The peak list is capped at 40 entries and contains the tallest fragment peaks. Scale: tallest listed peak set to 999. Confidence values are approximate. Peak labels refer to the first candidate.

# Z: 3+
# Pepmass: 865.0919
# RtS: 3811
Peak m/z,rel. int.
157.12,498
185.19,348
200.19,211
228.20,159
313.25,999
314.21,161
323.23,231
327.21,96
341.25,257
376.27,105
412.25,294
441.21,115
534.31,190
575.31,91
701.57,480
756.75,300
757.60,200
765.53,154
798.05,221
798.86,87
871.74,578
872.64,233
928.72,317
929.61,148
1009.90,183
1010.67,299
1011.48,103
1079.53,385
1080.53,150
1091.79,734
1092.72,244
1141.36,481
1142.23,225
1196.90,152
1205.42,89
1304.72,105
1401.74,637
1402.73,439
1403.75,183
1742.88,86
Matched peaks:
m/z 376.27: y3 +TQK
m/z 534.31: y5 +SA
m/z 1079.53: y10
m/z 1304.72: y12 +PK
m/z 1401.74: y13 +P
m/z 701.57: y13++
m/z 765.53: y14++ +Q
m/z 871.74: y16++ +PD
m/z 928.72: y17++ +N
m/z 1009.90: y18++ +Y
m/z 1091.79: y19++ +Y
m/z 1141.36: y20++ +V
m/z 1205.42: y21++ +Q
m/z 185.19: b2 +AI
m/z 313.25: b3 +Q
m/z 412.25: b4 +V
m/z 575.31: b5 +Y
m/z 157.12: a2
m/z 798.05: y21-H2O+++ or y21-NH3+++
m/z 1080.53: y10 iso1
m/z 1402.73: y13 iso1
ID: AIQVYYNPDQPPKP[Oxidation]GM[Oxidation]IDSATQK
ID confidence: 0.70
Alternatives: none found
Measured neutral mass: 2592.254 Da

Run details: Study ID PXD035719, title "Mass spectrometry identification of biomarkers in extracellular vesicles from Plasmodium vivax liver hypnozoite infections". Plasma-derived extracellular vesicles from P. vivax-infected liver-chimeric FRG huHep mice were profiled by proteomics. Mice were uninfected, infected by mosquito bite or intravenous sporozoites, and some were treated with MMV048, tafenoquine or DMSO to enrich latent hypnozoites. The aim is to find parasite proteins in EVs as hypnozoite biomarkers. Experimental condition: material: plasma extracellular vesicles. The proteins underwent trypsin digestion. These are HCD spectra acquired on Orbitrap Fusion Lumos. Fragment masses are of low resolution, good to about 0.5 m/z.